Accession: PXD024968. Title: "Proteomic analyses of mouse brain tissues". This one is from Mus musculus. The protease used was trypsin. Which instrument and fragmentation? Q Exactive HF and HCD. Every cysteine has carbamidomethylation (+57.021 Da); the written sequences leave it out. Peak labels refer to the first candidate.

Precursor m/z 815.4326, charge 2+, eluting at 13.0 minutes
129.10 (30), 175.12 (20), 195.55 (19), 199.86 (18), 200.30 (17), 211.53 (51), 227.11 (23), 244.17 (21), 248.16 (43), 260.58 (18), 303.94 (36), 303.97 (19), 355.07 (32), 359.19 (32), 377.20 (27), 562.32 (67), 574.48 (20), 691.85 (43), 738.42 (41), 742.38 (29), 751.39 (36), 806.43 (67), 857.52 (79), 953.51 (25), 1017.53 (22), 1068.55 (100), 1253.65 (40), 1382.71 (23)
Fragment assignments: 248.16 y2, 377.20 y3, 562.32 y5, 738.42 b7, 953.51 b9, 1068.55 b10, 1253.65 b12, 1382.71 b13, 691.85 b13 2+, 742.38 b14 2+, 129.10 y1-H2O, 359.19 y3-H2O, 227.11 b2-NH3, 806.43 precursor-H2O 2+
Assignment: SRPLNAVSQDGKETK
Confidence: fairly high
Mods: none
Calculated mass: 1628.8482 Da
Matched intensity: 59%
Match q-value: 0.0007
Precursor neutral mass: 1628.851 Da
Order not fixed by the main ion series: S1-V7, S8-Q9, G11-K12